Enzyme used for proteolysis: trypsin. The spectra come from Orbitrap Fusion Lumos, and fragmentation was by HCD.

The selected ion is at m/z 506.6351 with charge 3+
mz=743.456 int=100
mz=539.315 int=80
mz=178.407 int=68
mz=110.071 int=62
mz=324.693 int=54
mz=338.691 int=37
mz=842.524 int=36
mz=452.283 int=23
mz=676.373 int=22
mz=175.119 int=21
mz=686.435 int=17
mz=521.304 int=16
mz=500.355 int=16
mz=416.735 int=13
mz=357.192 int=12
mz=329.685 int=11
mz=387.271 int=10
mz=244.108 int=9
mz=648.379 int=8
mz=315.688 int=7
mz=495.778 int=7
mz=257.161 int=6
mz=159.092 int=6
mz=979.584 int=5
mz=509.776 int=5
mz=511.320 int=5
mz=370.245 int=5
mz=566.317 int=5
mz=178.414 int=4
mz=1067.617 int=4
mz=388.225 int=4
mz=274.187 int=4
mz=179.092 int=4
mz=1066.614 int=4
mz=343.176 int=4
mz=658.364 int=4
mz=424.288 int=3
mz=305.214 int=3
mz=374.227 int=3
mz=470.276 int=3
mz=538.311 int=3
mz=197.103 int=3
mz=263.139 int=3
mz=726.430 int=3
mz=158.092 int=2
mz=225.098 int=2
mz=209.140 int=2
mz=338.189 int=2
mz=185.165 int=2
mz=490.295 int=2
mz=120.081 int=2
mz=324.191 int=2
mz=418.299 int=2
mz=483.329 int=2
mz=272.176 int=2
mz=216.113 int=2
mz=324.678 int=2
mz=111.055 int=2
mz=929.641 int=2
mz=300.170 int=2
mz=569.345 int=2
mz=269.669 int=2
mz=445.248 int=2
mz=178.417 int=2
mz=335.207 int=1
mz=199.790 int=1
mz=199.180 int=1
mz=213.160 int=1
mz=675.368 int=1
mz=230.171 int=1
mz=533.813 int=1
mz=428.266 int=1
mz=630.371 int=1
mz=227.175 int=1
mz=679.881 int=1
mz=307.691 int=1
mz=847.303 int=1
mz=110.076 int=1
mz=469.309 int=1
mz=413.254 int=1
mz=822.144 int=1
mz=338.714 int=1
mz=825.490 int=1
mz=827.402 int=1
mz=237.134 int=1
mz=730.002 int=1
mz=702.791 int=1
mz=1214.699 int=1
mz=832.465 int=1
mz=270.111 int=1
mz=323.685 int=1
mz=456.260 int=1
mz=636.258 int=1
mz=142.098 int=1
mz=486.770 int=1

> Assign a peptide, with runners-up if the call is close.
{"[TMTpro]-FSHVGWLLVR": "99%"}

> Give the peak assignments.
175.119,y1
274.187,y2
387.271,y3
500.355,y4
686.435,y5
743.456,y6
842.524,y7
979.584,y8
490.295,y8++
1066.614,y9
533.813,y9++
452.283,b1
539.315,b2
676.373,b3
338.691,b3++
388.225,b4++
832.465,b5
416.735,b5++
509.776,b6++
566.317,b7++
158.092,y1-NH3
257.161,y2-NH3
370.245,y3-NH3
483.329,y4-NH3
335.207,y5-NH3++
726.430,y6-NH3
825.490,y7-NH3
413.254,y7-NH3++
521.304,b2-H2O
658.364,b3-H2O
329.685,b3-H2O++
424.288,a1
511.320,a2
648.379,a3
185.165,int. LV-CO
197.103,int. SH-CO
199.180,int. LL-CO
209.140,int. HV-CO
213.160,int. LV
216.113,int. GW-CO
225.098,int. SH
227.175,int. LL
237.134,int. HV
244.108,int. GW
272.176,int. WL-CO
300.170,int. WL
343.176,int. VGW
357.192,int. GWL
456.260,int. VGWL
470.276,int. GWLL
110.071,imm. H
120.081,imm. F
159.092,imm. W
305.214,intact tag
1067.617,y9 iso1

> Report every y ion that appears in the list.
y1, y2, y3, y4, y5, y6, y7, y8 and y9.

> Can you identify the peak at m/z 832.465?
The peak at m/z 832.465 is the ion b5, which here means the first 5 residues (FSHVG), charge 1+.